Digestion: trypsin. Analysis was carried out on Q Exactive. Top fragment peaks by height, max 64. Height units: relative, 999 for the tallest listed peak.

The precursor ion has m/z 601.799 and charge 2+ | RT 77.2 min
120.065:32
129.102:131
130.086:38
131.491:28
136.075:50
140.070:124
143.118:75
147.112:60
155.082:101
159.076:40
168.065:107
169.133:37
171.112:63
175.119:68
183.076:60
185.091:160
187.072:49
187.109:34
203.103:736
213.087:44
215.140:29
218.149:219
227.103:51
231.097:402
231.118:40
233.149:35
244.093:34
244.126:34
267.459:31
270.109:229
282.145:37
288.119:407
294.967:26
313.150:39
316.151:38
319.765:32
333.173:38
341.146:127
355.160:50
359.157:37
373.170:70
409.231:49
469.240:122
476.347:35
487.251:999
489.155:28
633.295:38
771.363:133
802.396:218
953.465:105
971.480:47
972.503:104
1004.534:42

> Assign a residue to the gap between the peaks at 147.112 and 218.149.
A gap of 71.037 fits alanine (A), residue mass 71.037.

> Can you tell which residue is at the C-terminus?
Lysine, K.

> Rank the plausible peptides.
TEGLSDIPGDAK - near certain

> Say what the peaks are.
[(487.251, "y5"), (203.103, "a2"), (288.119, "b3"), (231.097, "b2"), (270.109, "b3-H2O"), (218.149, "y2"), (802.396, "y8"), (129.102, "y1-H2O"), (341.146, "internal PGDA"), (469.240, "y5-H2O"), (972.503, "y10"), (155.082, "internal PG"), (143.118, "internal GL-CO"), (373.170, "y4-NH3"), (171.112, "internal GL"), (147.112, "y1"), (187.072, "internal EG"), (213.087, "b2-H2O"), (159.076, "internal EG-CO"), (316.151, "y3-NH3"), (130.086, "y1-NH3"), (333.173, "y3"), (244.093, "internal GDA")]